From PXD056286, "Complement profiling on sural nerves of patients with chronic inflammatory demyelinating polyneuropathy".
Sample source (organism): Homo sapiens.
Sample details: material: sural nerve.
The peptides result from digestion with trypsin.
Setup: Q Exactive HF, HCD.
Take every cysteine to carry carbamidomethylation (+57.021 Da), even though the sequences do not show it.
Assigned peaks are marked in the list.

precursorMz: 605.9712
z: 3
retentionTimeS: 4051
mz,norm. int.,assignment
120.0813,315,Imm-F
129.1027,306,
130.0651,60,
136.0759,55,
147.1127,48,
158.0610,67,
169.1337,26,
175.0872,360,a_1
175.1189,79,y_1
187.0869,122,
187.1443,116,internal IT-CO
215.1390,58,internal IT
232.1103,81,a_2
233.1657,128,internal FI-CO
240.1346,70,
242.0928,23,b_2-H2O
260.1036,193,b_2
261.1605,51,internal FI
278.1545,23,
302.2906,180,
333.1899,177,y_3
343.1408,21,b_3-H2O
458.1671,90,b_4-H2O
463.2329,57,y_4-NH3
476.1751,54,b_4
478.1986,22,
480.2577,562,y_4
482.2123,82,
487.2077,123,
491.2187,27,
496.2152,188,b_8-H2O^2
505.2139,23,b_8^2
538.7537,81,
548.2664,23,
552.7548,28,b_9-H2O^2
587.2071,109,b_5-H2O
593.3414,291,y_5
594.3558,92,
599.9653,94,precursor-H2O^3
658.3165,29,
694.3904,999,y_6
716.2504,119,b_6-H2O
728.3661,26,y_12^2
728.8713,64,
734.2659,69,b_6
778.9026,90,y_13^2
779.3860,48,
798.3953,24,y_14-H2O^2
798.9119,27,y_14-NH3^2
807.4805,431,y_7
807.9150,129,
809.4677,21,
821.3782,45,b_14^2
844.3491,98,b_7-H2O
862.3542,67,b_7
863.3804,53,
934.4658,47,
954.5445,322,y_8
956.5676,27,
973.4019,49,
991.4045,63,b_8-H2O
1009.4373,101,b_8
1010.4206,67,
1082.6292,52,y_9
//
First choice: W[Oxidation]GTDEEKFITIFGTR (likely)